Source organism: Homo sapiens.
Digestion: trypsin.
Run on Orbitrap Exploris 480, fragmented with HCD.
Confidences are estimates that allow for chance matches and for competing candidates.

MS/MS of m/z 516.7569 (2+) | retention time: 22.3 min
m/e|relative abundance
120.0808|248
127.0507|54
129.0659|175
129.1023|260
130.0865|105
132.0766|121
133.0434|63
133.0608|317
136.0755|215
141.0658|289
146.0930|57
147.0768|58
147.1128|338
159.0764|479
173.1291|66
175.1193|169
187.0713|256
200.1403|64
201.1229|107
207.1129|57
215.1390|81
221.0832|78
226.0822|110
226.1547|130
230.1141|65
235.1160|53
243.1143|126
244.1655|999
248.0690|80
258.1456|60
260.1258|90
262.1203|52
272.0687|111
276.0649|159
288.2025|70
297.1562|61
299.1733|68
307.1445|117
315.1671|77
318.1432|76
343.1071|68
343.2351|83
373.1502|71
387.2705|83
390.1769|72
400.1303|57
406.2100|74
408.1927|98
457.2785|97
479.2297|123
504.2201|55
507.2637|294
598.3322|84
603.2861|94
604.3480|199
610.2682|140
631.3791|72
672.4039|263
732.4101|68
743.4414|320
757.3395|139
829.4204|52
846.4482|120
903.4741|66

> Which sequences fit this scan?
GENQFNVPK 0.99

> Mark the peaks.
Imm-F = 120.0808, y1-H2O = 129.1023, y1-NH3 = 130.0865, y1 = 147.1128, a2 = 159.0764, b2 = 187.0713, y2-H2O = 226.1547, y2 = 244.1655, y3 = 343.2351, internal-NQF = 390.1769, y4 = 457.2785, internal-NQFN = 504.2201, y5 = 604.3480, y6 = 732.4101, y7-NH3 = 829.4204, y7 = 846.4482

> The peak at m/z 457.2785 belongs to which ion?
Ion y4 is the peak at m/z 457.2785: the last 4 residues (NVPK), charge 1+.

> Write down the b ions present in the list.
b2.

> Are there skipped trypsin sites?
There are none.

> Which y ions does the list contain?
y1, y2, y3, y4, y5, y6 and y7.